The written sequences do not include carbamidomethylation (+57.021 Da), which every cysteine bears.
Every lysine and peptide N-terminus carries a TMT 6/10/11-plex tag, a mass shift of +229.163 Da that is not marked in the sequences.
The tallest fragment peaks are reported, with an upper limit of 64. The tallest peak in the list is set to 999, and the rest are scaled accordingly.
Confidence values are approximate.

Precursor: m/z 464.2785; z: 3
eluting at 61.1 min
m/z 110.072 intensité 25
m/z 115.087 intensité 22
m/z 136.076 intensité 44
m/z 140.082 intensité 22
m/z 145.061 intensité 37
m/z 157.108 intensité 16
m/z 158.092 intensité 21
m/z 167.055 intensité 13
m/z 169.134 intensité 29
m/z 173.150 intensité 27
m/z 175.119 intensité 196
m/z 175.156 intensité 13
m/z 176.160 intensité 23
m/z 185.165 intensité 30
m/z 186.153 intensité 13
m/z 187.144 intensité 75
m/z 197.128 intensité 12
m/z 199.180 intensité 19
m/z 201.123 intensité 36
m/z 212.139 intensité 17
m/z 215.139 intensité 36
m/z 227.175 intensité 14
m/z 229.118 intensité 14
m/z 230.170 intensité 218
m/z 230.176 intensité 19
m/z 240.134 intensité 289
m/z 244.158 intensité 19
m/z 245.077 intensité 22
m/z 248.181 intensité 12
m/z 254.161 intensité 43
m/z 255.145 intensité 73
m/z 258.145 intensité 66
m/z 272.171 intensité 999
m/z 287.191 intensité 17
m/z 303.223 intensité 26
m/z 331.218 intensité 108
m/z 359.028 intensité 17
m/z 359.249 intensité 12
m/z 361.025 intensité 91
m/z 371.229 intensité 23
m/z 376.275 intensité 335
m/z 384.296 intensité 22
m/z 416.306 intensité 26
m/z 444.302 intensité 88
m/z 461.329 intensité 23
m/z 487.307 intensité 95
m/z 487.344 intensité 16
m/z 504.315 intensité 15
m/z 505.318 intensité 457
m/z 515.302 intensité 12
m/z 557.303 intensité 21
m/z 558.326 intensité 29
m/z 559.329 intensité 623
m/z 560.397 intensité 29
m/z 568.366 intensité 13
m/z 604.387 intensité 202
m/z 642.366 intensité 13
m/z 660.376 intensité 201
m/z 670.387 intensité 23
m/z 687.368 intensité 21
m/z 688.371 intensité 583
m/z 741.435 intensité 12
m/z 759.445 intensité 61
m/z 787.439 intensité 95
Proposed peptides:
1) TIDEVVEK 99%
PTMs: only the fixed ones
Calculated monoisotopic mass: 1389.8121 Da
Explained intensity: 55%
Cleavages seen: 7 of 7
Ion assignments: 201.12 -> ID-CO internal, 229.12 -> ID internal, 230.17 -> intact tag, 244.16 -> y2-H2O^2, 245.08 -> DE internal, 303.22 -> a1, 331.22 -> b1, 359.25 -> y1-NH3, 376.28 -> y1, 416.31 -> a2, 444.30 -> b2, 487.31 -> y2-H2O, 505.32 -> y2, 559.33 -> b3, 604.39 -> y3, 660.38 -> a4, 688.37 -> b4, 759.45 -> a5, 787.44 -> b5

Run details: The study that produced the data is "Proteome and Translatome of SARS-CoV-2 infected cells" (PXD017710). Derived from Homo sapiens. Methanol/chloroform precipitation, urea lysis, LysC/trypsin digestion, C18 SepPak desalting, TMT labelling, pooling, high-pH reversed-phase fractionation (8 fractions); Q Exactive HF. Recorded for this sample: run type: fraction series; material: cells; fraction: 2. The proteins underwent trypsin digestion. The instrument was Q Exactive HF, and the fragmentation method was HCD.